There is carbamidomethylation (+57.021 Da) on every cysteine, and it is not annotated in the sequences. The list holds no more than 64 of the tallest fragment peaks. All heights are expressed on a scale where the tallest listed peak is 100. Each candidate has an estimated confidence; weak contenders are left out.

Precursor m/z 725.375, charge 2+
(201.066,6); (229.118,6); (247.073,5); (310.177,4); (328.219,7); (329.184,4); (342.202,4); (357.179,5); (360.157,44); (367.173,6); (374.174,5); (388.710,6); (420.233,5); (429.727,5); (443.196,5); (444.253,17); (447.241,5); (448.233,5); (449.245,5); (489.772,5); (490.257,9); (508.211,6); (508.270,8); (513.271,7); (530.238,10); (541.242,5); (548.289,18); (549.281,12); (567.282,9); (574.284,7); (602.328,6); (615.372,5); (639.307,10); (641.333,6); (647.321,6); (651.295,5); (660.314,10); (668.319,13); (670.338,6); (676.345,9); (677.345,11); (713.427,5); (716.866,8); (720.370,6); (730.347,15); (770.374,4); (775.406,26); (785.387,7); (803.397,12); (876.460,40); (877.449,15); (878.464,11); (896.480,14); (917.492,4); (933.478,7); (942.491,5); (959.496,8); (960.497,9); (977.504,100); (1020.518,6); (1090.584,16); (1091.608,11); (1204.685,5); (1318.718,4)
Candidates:
  MDLLTTVQTHYK | confident
PTMs: none
Elemental formula: C64H104N16O20S
Monoisotopic mass: 1448.7334 Da
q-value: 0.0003
From protein: Stabilizer of axonemal microtubules 1 (Saxo1, B1AXP3)
Residues: 303-314
Neutral mass: 1448.735 Da
Residues whose order the peaks leave open: Y11-K12
Fragment matches:
m/z 229.118: DL internal
m/z 247.073: b2
m/z 310.177: y2
m/z 329.184: TVQ internal
m/z 342.202: DLL internal
m/z 360.157: b3
m/z 367.173: QTH internal
m/z 429.727: y7-H2O²⁺
m/z 447.241: y3
m/z 530.238: QTHY internal
m/z 548.289: y4
m/z 574.284: b5
m/z 676.345: y5
m/z 716.866: p-NH3²⁺
m/z 775.406: y6
m/z 876.460: y7
m/z 959.496: y8-H2O
m/z 960.497: y8-NH3
m/z 977.504: y8
m/z 1090.584: y9
m/z 1318.718: y11

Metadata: Source organism: Mus musculus. Sample details: material: sperm from caudal epididymis; time: 8 weeks old; multiplexed genotypes: Tmem232 knockout and wild type. Digestion protease: trypsin. The instrument in this experiment was timsTOF Pro. These are deconvoluted peaks, so an ion of higher charge, the precursor included, can appear at its 1+ m/z.